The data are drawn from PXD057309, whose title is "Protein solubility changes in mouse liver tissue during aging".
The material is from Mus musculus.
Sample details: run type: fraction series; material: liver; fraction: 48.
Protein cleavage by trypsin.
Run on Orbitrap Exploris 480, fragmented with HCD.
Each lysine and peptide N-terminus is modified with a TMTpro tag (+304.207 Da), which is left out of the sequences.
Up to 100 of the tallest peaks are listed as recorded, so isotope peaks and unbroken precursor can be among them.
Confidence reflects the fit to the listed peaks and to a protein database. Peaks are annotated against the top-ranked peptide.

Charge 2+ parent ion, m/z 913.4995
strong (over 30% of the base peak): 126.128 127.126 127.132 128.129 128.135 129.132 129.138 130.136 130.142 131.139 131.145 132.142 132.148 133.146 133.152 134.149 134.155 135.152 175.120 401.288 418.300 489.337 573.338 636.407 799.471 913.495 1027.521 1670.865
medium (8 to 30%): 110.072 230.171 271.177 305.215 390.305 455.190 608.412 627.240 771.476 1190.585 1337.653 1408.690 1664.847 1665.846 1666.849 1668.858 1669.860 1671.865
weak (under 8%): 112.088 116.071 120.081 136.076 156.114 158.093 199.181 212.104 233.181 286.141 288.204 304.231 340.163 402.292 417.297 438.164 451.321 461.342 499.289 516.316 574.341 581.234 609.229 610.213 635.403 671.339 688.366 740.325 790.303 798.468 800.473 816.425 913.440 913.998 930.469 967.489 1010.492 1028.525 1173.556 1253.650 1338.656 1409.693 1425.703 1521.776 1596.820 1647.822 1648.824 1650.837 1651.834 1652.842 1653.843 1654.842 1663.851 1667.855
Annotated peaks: 175.120 = y1 | 288.204 = y2 | 401.288 = y3 | 516.316 = y4 | 573.338 = y5 | 688.366 = y6 | 816.425 = y7 | 930.469 = y8 | 1027.521 = y9 | 1190.585 = y10 | 1337.653 = y11 | 1408.690 = y12 | 418.300 = b1 | 489.337 = b2 | 636.407 = b3 | 799.471 = b4 | 1253.650 = b8 | 1425.703 = b10 | 158.093 = y1-NH3 | 271.177 = y2-NH3 | 499.289 = y4-NH3 | 671.339 = y6-NH3 | 1010.492 = y9-NH3 | 1173.556 = y10-NH3 | 390.305 = a1 | 461.342 = a2 | 608.412 = a3 | 771.476 = a4 | 913.495 = p²⁺ | 212.104 = PN internal | 286.141 = GDI internal | 340.163 = PNQ internal | 455.190 = PNQD internal | 627.240 = PNQDGD internal | 112.088 = Imm-R-NH3 | 120.081 = Imm-F | 136.076 = Imm-Y | 305.215 = cleaved tag | 126.128 = reporter ion | 127.126 = reporter ion | 127.132 = reporter ion | 128.129 = reporter ion | 128.135 = reporter ion | 129.132 = reporter ion | 129.138 = reporter ion | 130.136 = reporter ion | 130.142 = reporter ion | 131.139 = reporter ion | 131.145 = reporter ion | 132.142 = reporter ion | 132.148 = reporter ion | 133.146 = reporter ion | 133.152 = reporter ion | 134.149 = reporter ion | 134.155 = reporter ion | 135.152 = reporter ion | 402.292 = y3 13C | 574.341 = y5 13C | 800.473 = b4 13C | 913.998 = p²⁺ 13C | 1028.525 = y9 13C | 1338.656 = y11 13C | 1409.693 = y12 13C
Suggested sequence: LAFYPNQDGDILR
Confidence: firm, 99%
PTMs: only the fixed ones
Monoisotopic mass: 1824.9695 Da
Precursor error: +8.2 ppm
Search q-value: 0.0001
Protein match: GTPase-activating protein and VPS9 domain-containing protein 1 (Gapvd1, Q6PAR5)
Location: 1308-1320
Species: Mus musculus
Precursor neutral mass: 1824.984 Da
Order not shown by the fragments: none